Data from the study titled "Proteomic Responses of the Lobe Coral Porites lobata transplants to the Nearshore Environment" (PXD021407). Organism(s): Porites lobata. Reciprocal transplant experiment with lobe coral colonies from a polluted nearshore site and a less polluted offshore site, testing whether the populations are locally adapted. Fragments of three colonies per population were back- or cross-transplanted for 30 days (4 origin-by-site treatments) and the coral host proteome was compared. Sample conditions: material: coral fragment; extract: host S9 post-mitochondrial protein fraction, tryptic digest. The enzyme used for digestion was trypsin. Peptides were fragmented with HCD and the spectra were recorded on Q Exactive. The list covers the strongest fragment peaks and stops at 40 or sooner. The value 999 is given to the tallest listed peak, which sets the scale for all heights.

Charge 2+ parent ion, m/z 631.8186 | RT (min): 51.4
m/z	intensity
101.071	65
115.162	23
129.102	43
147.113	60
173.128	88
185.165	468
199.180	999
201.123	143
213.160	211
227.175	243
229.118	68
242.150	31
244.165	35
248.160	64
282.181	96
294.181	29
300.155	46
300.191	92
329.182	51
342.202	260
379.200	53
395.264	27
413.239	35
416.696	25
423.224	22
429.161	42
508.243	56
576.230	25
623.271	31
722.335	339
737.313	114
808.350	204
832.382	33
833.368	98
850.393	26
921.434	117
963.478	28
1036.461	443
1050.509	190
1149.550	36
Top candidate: LIDLANDEMTK 99%
Mods: none
Theoretical neutral mass: 1261.6224 Da
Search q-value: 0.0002
From protein: Protein disulfide-isomerase (PLOB_00012322, A0ABN8QYD3)
Taxon: Porites lobata
Observed mass: 1261.623 Da
Fragment assignments:
199.180,a2
1036.461,y9
342.202,b3
227.175,b2
808.350,y7
201.123,int ID-CO
921.434,y8
737.313,y6
229.118,int ID
248.160,y2
147.113,y1
508.243,y4
379.200,y3
300.155,int DLA
129.102,y1-H2O
1149.550,y10
413.239,int IDLA
623.271,y5